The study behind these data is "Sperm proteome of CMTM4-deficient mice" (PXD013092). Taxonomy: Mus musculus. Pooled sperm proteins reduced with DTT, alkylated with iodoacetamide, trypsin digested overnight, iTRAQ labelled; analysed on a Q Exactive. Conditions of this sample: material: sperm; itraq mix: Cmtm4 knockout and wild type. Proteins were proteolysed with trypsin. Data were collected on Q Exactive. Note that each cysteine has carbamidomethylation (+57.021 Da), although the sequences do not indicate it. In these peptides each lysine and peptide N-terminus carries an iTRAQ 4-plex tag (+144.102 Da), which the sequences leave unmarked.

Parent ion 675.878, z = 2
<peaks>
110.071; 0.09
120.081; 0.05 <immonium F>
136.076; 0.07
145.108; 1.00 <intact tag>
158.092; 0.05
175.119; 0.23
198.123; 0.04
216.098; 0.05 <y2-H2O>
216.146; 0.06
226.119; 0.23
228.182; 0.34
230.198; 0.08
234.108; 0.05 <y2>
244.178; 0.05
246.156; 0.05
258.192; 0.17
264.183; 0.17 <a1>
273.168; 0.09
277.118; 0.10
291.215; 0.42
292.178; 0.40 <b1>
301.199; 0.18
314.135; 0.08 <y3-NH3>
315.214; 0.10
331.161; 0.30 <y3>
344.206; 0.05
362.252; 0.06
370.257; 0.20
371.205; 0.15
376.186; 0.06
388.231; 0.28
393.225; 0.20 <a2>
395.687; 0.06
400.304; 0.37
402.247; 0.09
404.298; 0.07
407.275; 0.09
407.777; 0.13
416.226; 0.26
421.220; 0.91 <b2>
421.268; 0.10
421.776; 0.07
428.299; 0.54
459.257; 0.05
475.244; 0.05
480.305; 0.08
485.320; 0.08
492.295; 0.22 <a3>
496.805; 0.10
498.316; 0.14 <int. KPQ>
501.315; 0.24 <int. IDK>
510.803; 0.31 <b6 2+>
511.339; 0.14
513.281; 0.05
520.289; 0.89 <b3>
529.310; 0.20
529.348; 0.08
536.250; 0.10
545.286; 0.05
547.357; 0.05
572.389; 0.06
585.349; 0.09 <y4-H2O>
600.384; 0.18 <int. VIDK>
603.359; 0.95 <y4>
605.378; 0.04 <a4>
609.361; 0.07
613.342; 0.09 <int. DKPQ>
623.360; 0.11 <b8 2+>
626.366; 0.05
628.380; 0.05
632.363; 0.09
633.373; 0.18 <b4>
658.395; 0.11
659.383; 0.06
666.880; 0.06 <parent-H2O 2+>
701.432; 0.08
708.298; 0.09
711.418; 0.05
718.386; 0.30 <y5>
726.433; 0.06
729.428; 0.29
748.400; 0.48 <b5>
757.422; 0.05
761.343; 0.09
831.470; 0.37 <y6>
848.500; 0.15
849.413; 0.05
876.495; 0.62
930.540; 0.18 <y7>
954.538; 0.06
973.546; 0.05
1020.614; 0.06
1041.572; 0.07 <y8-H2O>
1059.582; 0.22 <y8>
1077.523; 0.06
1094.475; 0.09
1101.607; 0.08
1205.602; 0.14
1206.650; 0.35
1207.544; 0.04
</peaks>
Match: FEVIDKPQS (confidence 0.99)
Molecular formula: C56[13C]6H99N13[15N]2O18 | Calculated monoisotopic mass: 1349.7435 Da | Organism: Mus musculus | Neutral mass: 1349.741 Da | Order not shown by the fragments: none